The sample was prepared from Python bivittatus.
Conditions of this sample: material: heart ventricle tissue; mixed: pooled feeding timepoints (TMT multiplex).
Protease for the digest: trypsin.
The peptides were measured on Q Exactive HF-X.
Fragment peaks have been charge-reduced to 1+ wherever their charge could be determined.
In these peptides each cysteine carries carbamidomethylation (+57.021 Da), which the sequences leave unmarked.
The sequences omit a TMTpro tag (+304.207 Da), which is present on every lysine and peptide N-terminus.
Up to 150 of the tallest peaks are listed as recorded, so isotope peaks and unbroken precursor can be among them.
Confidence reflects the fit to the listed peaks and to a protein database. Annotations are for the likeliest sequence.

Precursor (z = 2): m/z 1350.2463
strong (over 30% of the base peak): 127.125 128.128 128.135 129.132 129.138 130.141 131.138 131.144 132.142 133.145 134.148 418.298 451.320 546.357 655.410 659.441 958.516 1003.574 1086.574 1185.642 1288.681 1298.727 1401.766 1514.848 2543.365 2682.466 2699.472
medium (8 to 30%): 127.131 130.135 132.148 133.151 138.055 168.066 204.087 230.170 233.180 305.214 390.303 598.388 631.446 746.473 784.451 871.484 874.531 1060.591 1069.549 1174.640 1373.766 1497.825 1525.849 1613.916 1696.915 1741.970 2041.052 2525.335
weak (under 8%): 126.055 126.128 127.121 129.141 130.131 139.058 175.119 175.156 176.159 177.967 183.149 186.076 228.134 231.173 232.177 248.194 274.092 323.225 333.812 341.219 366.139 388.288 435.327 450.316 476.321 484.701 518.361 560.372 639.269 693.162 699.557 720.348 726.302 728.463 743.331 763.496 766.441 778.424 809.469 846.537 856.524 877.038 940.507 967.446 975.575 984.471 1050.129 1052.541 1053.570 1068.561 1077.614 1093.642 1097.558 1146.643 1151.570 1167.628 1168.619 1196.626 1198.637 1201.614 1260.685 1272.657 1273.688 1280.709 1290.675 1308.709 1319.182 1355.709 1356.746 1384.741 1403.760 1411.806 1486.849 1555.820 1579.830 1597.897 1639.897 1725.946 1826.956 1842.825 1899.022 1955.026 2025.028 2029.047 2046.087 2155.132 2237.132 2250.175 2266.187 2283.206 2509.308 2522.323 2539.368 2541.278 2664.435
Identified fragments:
| m/z | ion |
|---|---|
| 126.13 | tag reporter |
| 127.12 | tag reporter |
| 127.13 | tag reporter |
| 127.13 | tag reporter |
| 128.13 | tag reporter |
| 128.14 | tag reporter |
| 129.13 | tag reporter |
| 129.14 | tag reporter |
| 129.14 | tag reporter |
| 130.13 | tag reporter |
| 130.14 | tag reporter |
| 130.14 | tag reporter |
| 131.14 | tag reporter |
| 131.14 | tag reporter |
| 132.14 | tag reporter |
| 132.15 | tag reporter |
| 133.15 | tag reporter |
| 133.15 | tag reporter |
| 134.15 | tag reporter |
| 228.13 | internal-NI |
| 305.21 | intact tag |
| 341.22 | internal-NII |
| 390.30 | a1 |
| 418.30 | b1 |
| 451.32 | y1 |
| 518.36 | a2 |
| 546.36 | b2 |
| 598.39 | y2 |
| 631.45 | a3 |
| 655.41 | y3 |
| 659.44 | b3 |
| 728.46 | b4-H2O |
| 746.47 | b4 |
| 766.44 | y4-H2O |
| 784.45 | y4 |
| 846.54 | a5 |
| 856.52 | b5-H2O |
| 871.48 | y5 |
| 874.53 | b5 |
| 940.51 | y6-H2O |
| 958.52 | y6 |
| 975.58 | a6 |
| 1003.57 | b6 |
| 1060.59 | b7 |
| 1068.56 | y7-H2O |
| 1069.55 | y7-NH3 |
| 1086.57 | y7 |
| 1146.64 | a8 |
| 1167.63 | y8-H2O |
| 1168.62 | y8-H2O M+1 |
| 1174.64 | b8 |
| 1185.64 | y8 |
| 1260.69 | a9 |
| 1280.71 | y9-H2O |
| 1288.68 | b9 |
| 1298.73 | y9 |
| 1373.77 | a10 |
| 1384.74 | b10-NH3 |
| 1401.77 | b10 |
| 1411.81 | y10 |
| 1486.85 | a11 |
| 1497.83 | b11-NH3 |
| 1514.85 | b11 |
| 1525.85 | y11 |
| 1613.92 | b12 |
| 1639.90 | y12 |
| 1696.92 | y13 |
| 1741.97 | b13 |
| 1899.02 | b15-NH3 |
| 2041.05 | y16 |
| 2699.47 | p |
Assignment: LQISQEGNNIIVQSSEGFK
Confidence: 0.99
Other possibilities: n/a
Modified residues: only the fixed ones | Molecular formula: C106[13C]14H197N27[15N]4O38 | Theoretical neutral mass: 2698.4787 Da | Mass error: -0.2 ppm | Protein match: IgGFc-binding protein-like (LOC103058029, A0A9F5N504) | Residues the ladder does not order: none